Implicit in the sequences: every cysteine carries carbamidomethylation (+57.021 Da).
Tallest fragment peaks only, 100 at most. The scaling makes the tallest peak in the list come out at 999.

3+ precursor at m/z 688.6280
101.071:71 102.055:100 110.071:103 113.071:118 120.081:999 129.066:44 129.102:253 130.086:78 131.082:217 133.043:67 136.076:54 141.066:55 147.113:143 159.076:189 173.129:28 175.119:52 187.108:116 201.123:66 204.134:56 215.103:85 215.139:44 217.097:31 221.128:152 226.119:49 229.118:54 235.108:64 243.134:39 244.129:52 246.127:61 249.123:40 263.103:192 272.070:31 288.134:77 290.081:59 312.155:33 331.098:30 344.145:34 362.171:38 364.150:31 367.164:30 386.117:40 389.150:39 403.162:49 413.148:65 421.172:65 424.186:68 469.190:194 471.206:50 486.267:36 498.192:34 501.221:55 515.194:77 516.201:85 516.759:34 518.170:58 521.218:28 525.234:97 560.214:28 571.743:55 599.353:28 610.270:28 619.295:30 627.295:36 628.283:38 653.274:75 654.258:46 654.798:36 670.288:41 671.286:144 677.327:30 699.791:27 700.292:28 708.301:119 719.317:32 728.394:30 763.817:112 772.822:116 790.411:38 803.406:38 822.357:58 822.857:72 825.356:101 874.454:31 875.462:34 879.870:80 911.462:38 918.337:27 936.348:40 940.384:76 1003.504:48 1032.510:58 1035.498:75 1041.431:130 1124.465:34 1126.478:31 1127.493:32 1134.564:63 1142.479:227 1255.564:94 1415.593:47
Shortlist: {"GTFDVECLTTDHYTGGM[Dioxidation]K": "85%"}
Modified residues: dioxidation on M17
Formula: C86H130N22O33S2
Explained intensity: 68%
Cleavages seen: 14 of 17
Protein match: Ceruloplasmin (Cp, Q61147)
Measured neutral mass: 2062.862 Da
Order taken from the database: G1-T2, H12-Y13, G16-M17
Peaks accounted for: y1 = 147.113, y3 = 367.164, y4 = 424.186, y5 = 525.234, y7 = 825.356, y8 = 940.384, y9 = 1041.431, y9^2+ = 521.218, y10 = 1142.479, y10^2+ = 571.743, y11 = 1255.564, y11^2+ = 628.283, y12 = 1415.593, y12^2+ = 708.301, y13^2+ = 772.822, y14^2+ = 822.357, y15^2+ = 879.870, b2 = 159.076, b4 = 421.172, y1-H2O = 129.102, y1-NH3 = 130.086, y6-H2O = 670.288, y10-H2O = 1124.465, y12-NH3^2+ = 699.791, y13-H2O^2+ = 763.817, b2-H2O = 141.066, b3-H2O = 288.134, b4-H2O = 403.162, a2 = 131.082, int. DV-CO = 187.108, int. VE-CO = 201.123, int. DV = 215.103, int. LT = 215.139, int. TF-CO = 221.128, int. VE = 229.118, int. FD-CO = 235.108, int. TF = 249.123, int. FD = 263.103, int. EC-H2O = 272.070, int. EC = 290.081, int. DVE = 344.145, int. FDV = 362.171, int. TFD = 364.150, int. VEC = 389.150, imm. E = 102.055, imm. H = 110.071, imm. F = 120.081, imm. C(cam) = 133.043, imm. Y = 136.076, y12-NH3^2+ isotope = 700.292, y14^2+ isotope = 822.857

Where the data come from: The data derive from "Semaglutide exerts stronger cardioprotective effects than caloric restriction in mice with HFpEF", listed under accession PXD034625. The sample is from Mus musculus. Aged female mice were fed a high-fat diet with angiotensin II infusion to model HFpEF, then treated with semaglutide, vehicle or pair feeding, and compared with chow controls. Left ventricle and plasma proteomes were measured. Sample details: material: blood plasma. The digesting enzyme was trypsin. Fragmentation = HCD.